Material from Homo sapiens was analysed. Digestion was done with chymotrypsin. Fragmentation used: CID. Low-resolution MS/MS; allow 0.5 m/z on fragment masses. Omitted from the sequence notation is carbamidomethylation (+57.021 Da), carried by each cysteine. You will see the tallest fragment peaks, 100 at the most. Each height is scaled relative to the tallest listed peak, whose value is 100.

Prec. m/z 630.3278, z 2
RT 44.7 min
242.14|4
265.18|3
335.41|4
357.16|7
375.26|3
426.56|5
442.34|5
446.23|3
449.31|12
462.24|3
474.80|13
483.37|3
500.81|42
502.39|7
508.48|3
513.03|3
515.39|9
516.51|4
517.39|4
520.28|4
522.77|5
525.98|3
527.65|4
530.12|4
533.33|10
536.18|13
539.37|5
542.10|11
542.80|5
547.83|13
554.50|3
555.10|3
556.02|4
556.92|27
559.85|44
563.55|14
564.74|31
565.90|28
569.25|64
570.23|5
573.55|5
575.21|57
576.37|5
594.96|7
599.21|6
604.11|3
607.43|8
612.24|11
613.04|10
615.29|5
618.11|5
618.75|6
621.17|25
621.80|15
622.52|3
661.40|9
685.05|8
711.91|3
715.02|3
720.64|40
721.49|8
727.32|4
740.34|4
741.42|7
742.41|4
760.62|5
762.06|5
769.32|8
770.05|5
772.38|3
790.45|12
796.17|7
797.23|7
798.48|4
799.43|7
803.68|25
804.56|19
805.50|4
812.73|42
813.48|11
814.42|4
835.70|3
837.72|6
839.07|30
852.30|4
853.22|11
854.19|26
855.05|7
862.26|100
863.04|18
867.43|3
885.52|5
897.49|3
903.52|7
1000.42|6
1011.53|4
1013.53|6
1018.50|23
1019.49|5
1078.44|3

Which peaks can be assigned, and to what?
y3 +KDL	375.26
y4 +A	446.23
y5 +S	533.33
y7 +GA	661.40
y8 +E	790.45
y9 +I	903.52
y10 +D	1018.50
b2 +IQ	242.14
b5 +DIE	599.21
b7 +GA	727.32
b10 +SAK	1013.53
y8-H2O	772.38
y10-H2O++	500.81
b9-H2O	867.43
a4	442.34
b11++ or y11-H2O++	564.74
precursor-H2O++	621.17
y10 isotope	1019.49

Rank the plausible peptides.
{"IQDIEGASAKDL": "almost certain"}

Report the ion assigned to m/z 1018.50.
The peak at m/z 1018.50 belongs to y10, i.e. the last 10 residues (DIEGASAKDL), charge 1+.

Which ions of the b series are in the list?
b2, b5, b7 and b10.

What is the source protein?
Semaphorin-4B (SEMA4B, Q9NPR2), residues 566 to 577.

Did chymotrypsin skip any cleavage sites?
Zero missed sites.